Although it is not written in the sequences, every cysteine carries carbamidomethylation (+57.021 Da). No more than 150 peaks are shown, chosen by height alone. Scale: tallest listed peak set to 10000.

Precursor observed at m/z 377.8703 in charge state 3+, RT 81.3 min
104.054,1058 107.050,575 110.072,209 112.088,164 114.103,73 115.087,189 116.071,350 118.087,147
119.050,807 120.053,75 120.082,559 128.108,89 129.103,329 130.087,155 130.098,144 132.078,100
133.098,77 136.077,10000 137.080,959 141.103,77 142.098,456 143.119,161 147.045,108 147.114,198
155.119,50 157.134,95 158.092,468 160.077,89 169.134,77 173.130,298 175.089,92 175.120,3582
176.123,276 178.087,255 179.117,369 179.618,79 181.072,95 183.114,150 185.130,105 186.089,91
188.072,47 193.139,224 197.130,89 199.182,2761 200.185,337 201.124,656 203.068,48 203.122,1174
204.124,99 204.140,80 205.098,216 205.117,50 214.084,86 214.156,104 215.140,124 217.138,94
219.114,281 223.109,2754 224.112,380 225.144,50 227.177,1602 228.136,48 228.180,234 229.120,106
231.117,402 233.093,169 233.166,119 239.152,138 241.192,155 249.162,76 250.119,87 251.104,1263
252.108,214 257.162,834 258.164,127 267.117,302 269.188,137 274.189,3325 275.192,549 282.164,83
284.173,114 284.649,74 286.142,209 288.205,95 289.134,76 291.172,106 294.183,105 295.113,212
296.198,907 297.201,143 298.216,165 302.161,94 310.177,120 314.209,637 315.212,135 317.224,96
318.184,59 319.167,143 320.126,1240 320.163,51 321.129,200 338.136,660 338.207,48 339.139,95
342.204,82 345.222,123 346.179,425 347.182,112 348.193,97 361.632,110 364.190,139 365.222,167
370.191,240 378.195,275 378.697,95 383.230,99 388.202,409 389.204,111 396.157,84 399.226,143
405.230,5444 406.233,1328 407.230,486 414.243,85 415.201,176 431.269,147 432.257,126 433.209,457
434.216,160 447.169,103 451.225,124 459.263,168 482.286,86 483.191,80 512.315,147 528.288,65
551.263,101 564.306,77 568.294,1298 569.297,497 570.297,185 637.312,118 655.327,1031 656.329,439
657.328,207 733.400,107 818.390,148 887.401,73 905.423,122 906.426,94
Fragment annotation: 175.120 [y(1)], 274.189 [y(2)], 405.230 [y(3)], 568.294 [y(4)], 284.649 [y(4)^2+], 655.327 [y(5)], 818.390 [y(6)], 905.423 [y(7)], 227.177 [b(2)], 314.209 [b(3)], 564.306 [b(5)], 158.092 [y(1)-17], 257.162 [y(2)-17], 388.202 [y(3)-17], 551.263 [y(4)-17], 637.312 [y(5)-18], 296.198 [b(3)-18], 459.263 [b(4)-18], 199.182 [a(2)], 173.130 [internal-IS-28], 183.114 [internal-IS-18], 201.124 [internal-IS], 203.122 [internal-MV-28], 223.109 [internal-SY-28], 231.117 [internal-MV], 233.093 [internal-SY-18], 251.104 [internal-SY], 267.117 [internal-YM-28], 295.113 [internal-YM], 320.126 [internal-SYS-18], 338.136 [internal-SYS], 346.179 [internal-ISY-18], 364.190 [internal-ISY], 104.054 [immonium M], 112.088 [immonium R-17], 136.077 [immonium Y], 137.080 [immonium Y iso1], 176.123 [y(1) iso1], 200.185 [a(2) iso1], 204.124 [internal-MV-28 iso1], 224.112 [internal-SY-28 iso1], 228.180 [b(2) iso1], 252.108 [internal-SY iso1], 258.164 [y(2)-17 iso1], 275.192 [y(2) iso1], 297.201 [b(3)-18 iso1], 315.212 [b(3) iso1], 321.129 [internal-SYS-18 iso1], 339.139 [internal-SYS iso1], 347.182 [internal-ISY-18 iso1], 389.204 [y(3)-17 iso1], 406.233 [y(3) iso1], 569.297 [y(4) iso1], 570.297 [y(4) iso2], 656.329 [y(5) iso1], 657.328 [y(5) iso2], 906.426 [y(7) iso1]
Top hit: LISYSYMVR
Assignment confidence: almost certain, 99%
Mods: none
Elemental formula: C52H82N12O14S
Theoretical neutral mass: 1130.5794 Da
Intensity explained: 78%
Observed mass: 1130.589 Da

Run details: The sample under study is from Homo sapiens. Conditions of this sample: method: Q Exactive, LC-MS/MS. Enzymatic digestion was performed using trypsin. Acquired with HCD fragmentation.